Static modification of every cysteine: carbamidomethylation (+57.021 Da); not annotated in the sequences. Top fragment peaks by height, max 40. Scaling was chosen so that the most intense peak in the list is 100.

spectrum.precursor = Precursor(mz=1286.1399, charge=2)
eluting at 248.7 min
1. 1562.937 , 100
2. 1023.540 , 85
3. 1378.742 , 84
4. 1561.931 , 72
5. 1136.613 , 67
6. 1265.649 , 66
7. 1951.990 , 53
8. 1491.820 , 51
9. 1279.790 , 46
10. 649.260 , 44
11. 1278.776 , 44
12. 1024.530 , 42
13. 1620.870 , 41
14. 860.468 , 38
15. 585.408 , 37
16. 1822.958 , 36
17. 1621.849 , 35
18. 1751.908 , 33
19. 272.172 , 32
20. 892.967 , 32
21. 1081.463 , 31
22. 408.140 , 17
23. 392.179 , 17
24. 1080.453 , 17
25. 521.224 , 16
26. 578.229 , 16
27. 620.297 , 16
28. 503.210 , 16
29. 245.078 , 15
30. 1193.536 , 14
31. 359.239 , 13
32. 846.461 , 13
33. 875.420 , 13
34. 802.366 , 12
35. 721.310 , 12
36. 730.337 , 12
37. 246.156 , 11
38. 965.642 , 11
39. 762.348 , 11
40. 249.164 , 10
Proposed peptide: EDYLVEAMEILELYCDLLLAR
Posterior probability: 0.99
Modified residues: only the fixed ones
Chemical formula: C115H183N25O37S2
Calculated mass: 2570.2648 Da
Precursor error: +0.2 ppm
Intensity explained: 57%
Bonds covered: 16 of 20
Taxon: Homo sapiens
Stretches of unproven order: E1-D2, C15-D16, A20-R21
Peak labels:
1023.540 y8
1378.742 y11
1136.613 y9
1265.649 y10
1951.990 y16
1491.820 y12
1620.870 y13
860.468 y7
585.408 y5
1822.958 y15
1751.908 y14
408.140 b3
392.179 DYL internal
1080.453 b9
521.224 b4
620.297 b5
503.210 b4-H2O
245.078 b2
1193.536 b10
359.239 y3
802.366 b7-H2O
246.156 y2

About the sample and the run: The biological source of the sample is Homo sapiens. Conditions of this sample: strain: OVCAR5; material: exosomes from cell culture; health: epithelial ovarian cancer; method: Q Exactive LC-MS/MS. Protease for the digest: trypsin. The technique used to fragment the peptides was HCD.